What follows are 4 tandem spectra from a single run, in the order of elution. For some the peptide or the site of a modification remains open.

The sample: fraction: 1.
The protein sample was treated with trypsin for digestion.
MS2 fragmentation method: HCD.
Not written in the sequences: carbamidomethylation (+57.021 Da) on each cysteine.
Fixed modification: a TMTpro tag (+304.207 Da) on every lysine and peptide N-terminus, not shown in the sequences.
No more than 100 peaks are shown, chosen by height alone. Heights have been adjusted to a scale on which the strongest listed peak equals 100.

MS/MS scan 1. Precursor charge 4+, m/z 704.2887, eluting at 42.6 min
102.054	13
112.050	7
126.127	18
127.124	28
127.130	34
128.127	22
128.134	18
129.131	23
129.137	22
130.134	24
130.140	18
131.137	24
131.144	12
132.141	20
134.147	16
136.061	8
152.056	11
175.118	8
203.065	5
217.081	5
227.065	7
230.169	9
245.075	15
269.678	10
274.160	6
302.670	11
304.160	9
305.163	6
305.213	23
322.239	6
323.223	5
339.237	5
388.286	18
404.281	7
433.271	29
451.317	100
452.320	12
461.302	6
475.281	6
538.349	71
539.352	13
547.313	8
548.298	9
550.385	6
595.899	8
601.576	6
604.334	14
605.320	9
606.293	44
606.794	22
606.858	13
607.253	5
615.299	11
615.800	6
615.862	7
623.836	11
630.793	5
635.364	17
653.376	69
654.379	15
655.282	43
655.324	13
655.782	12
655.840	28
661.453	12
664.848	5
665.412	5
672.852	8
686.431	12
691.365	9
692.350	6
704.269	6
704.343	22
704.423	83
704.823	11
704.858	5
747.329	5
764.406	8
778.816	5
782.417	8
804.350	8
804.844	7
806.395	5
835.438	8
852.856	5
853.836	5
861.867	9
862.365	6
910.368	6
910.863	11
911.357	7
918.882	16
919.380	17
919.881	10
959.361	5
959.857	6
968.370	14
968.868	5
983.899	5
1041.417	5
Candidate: QNGSNDS[Phospho]DRYS[Phospho]DNDEDSK - favoured / QNGSNDS[Phospho]DRY[Phospho]SDNDEDSK - outside chance
The doubt is over which residue is modified.
Marked peaks, assuming the first: y1+ +K at 451.317, y2+ +S at 538.349, y2++ at 269.678, y3+ +D at 653.376, y4+ +E at 782.417, b1+ +Q at 433.271, b2+ +N at 547.313, b3+ +G at 604.334, b4+ +S at 691.365, y3-H2O+ at 635.364, y4-H2O+ at 764.406, b9-H3PO4++ at 630.793, b13-H3PO4++ at 910.368, imm E at 102.054, cleaved tag at 305.213, tag reporter at 126.127, tag reporter at 127.124, tag reporter at 127.130, tag reporter at 128.127, tag reporter at 128.134, tag reporter at 129.131, tag reporter at 129.137, tag reporter at 130.134, tag reporter at 130.140, tag reporter at 131.137, tag reporter at 131.144, tag reporter at 132.141, tag reporter at 134.147, y1+ M+1 at 452.320, y2+ M+1 at 539.352, y3+ M+1 at 654.379, b13-H3PO4++ M+1 at 910.863, b13-H3PO4++ M+2 at 911.357

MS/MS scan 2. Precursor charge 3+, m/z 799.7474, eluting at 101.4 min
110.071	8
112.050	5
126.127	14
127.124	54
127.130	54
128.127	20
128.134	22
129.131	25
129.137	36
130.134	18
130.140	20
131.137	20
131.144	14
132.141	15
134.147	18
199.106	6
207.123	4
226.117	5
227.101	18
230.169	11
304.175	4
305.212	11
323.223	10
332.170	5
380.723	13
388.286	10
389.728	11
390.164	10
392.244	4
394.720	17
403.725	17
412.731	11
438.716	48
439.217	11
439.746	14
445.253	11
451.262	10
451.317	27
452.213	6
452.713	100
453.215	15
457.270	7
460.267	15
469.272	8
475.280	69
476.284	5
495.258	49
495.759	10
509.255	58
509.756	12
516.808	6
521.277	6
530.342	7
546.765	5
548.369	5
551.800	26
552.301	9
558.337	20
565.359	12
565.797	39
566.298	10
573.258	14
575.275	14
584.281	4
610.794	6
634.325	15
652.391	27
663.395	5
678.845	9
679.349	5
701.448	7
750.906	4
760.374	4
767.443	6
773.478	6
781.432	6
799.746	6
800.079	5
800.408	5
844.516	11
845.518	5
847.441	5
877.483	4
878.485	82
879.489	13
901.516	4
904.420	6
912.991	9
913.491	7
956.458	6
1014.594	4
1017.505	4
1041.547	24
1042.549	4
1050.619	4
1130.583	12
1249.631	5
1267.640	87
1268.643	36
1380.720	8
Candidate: ST[Phospho]PPHLIPEYPESNK - probable
Mass error: -2.9 ppm
Marked peaks: y1+ +K at 451.317, y2+ +N at 565.359, y3+ +S at 652.391, y4+ +E at 781.432, y5+ +P at 878.485, y5++ at 439.746, y6+ +Y at 1041.547, y6++ at 521.277, y8+ +PE at 1267.640, y8++ at 634.325, y9+ +I at 1380.720, y13++ at 912.991, b1+ +S at 392.244, b2+ +T[Phospho] at 573.258, b5+ +PPH at 904.420, b5++ at 452.713, b6+ +L at 1017.505, b6++ at 509.255, b7+ +I at 1130.583, b7++ at 565.797, b9++ +PE at 678.845, b10++ +Y at 760.374, y8-H2O+ at 1249.631, b2-H3PO4+ at 475.280, b5-H3PO4++ at 403.725, b6-H3PO4++ at 460.267, b7-H3PO4++ at 516.808, p+++ at 799.746, int PE-CO at 199.106, int PE at 227.101, int PPH at 332.170, int PEY at 390.164, int PPHL at 445.253, int PPHLI at 558.337, imm H at 110.071, cleaved tag at 305.212, tag reporter at 126.127, tag reporter at 127.124, tag reporter at 127.130, tag reporter at 128.127, tag reporter at 128.134, tag reporter at 129.131, tag reporter at 129.137, tag reporter at 130.134, tag reporter at 130.140, tag reporter at 131.137, tag reporter at 131.144, tag reporter at 132.141, tag reporter at 134.147, b5++ M+1 at 453.215, b2-H3PO4+ M+1 at 476.284, b6++ M+1 at 509.756, b7++ M+1 at 566.298, b9++ M+1 at 679.349, p+++ M+1 at 800.079, p+++ M+2 at 800.408, y5+ M+1 at 879.489, y13++ M+1 at 913.491, y6+ M+1 at 1042.549, y8+ M+1 at 1268.643

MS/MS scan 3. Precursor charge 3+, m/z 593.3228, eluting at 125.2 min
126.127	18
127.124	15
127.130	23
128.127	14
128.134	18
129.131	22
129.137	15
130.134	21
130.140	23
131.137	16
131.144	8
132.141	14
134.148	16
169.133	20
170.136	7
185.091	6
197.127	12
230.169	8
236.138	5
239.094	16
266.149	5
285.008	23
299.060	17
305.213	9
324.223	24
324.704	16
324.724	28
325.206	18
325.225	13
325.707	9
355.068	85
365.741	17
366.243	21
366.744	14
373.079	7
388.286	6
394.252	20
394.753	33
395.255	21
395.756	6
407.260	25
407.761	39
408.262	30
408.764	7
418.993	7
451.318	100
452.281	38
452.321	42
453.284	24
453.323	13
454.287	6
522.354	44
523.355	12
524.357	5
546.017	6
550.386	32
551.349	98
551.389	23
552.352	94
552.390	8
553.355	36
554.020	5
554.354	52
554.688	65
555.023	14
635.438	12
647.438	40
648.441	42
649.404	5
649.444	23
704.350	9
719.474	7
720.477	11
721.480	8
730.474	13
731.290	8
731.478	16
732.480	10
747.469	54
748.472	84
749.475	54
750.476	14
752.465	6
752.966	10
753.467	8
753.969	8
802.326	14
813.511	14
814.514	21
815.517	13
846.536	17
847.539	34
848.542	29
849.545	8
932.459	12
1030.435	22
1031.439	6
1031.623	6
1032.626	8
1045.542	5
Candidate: SGS[Phospho]DALDLIAK - favoured / S[Phospho]GSDALDLIAK - outside chance
The doubt is over which residue is modified.
Marked peaks, assuming the first: y1+ +K at 451.318, y2+ +A at 522.354, y3+ +I at 635.438, b4+ at 731.290, b5+ +A at 802.326, b7+ +LD at 1030.435, b5-H3PO4+ at 704.350, b7-H3PO4+ at 932.459, b8-H3PO4+ at 1045.542, cleaved tag at 305.213, tag reporter at 126.127, tag reporter at 127.124, tag reporter at 127.130, tag reporter at 128.127, tag reporter at 128.134, tag reporter at 129.131, tag reporter at 129.137, tag reporter at 130.134, tag reporter at 130.140, tag reporter at 131.137, tag reporter at 131.144, tag reporter at 132.141, tag reporter at 134.148, y1+ M+1 at 452.321, y1+ M+2 at 453.323, y2+ M+1 at 523.355, y2+ M+2 at 524.357, b7+ M+1 at 1031.439

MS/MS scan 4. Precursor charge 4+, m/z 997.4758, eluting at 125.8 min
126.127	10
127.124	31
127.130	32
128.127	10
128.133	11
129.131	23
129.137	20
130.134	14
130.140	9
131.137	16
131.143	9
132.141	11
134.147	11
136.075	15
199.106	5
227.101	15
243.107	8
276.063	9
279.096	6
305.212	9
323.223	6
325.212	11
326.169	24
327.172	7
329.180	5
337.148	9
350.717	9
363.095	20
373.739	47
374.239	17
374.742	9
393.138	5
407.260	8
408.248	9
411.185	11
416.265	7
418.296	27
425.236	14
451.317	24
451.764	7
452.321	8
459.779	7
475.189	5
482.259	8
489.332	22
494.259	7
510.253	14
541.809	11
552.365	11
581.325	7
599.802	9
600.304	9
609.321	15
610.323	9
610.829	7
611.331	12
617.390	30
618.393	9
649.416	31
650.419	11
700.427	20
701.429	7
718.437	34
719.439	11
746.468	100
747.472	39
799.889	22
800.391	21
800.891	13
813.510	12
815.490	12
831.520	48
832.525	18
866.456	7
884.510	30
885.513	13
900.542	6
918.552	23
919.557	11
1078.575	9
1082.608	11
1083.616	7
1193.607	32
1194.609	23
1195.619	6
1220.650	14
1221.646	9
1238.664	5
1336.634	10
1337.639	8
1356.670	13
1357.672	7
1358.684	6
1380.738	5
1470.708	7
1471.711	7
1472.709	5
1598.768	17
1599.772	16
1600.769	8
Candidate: LAQTLSCDYNQPSPEVVSVAASS[Phospho]PTSS[Phospho]PPTK - uncertain / LAQTLSCDYNQPS[Phospho]PEVVSVAASSPTSS[Phospho]PPTK - outside chance / LAQTLSCDYNQPSPEVVSVAAS[Phospho]SPTSS[Phospho]PPTK - outside chance / LAQTLSCDYNQPSPEVVS[Phospho]VAASSPTSS[Phospho]PPTK - outside chance
The doubt is over which residue is modified.
Marked peaks, assuming the first: y1+ +K at 451.317, y2+ +T at 552.365, y3+ +P at 649.416, y3++ at 325.212, y4+ +P at 746.468, y4++ at 373.739, y8++ at 599.802, b1+ +L at 418.296, b2+ +A at 489.332, b3+ +Q at 617.390, b4+ +T at 718.437, b5+ +L at 831.520, b6+ +S at 918.552, b7+ +C at 1078.575, b8+ +D at 1193.607, b9+ +Y at 1356.670, b10+ +N at 1470.708, b11+ +Q at 1598.768, y5-H3PO4+ at 815.490, y5-H3PO4++ at 408.248, y6-H3PO4++ at 451.764, b4-H2O+ at 700.427, b5-H2O+ at 813.510, b6-H2O+ at 900.542, int PT at 199.106, int PE at 227.101, int NQ at 243.107, int CD at 276.063, int DY at 279.096, int PEV at 326.169, int SVAA at 329.180, int SCD at 363.095, int DYN at 393.138, int PSPE at 411.185, int PEVV at 425.236, int PSPEV at 510.253, int PSPEVV at 609.321, imm Y at 136.075, cleaved tag at 305.212, tag reporter at 126.127, tag reporter at 127.124, tag reporter at 127.130, tag reporter at 128.127, tag reporter at 128.133, tag reporter at 129.131, tag reporter at 129.137, tag reporter at 130.134, tag reporter at 130.140, tag reporter at 131.137, tag reporter at 131.143, tag reporter at 132.141, tag reporter at 134.147, int PEV M+1 at 327.172, y4++ M+1 at 374.239, y4++ M+2 at 374.742, y1+ M+1 at 452.321, y8++ M+1 at 600.304, int PSPEVV M+1 at 610.323, b3+ M+1 at 618.393, y3+ M+1 at 650.419, b4-H2O+ M+1 at 701.429, b4+ M+1 at 719.439, y4+ M+1 at 747.472, b5+ M+1 at 832.525, b6+ M+1 at 919.557, b8+ M+1 at 1194.609, b8+ M+2 at 1195.619, b9+ M+1 at 1357.672, b9+ M+2 at 1358.684, b10+ M+1 at 1471.711, b10+ M+2 at 1472.709, b11+ M+1 at 1599.772, b11+ M+2 at 1600.769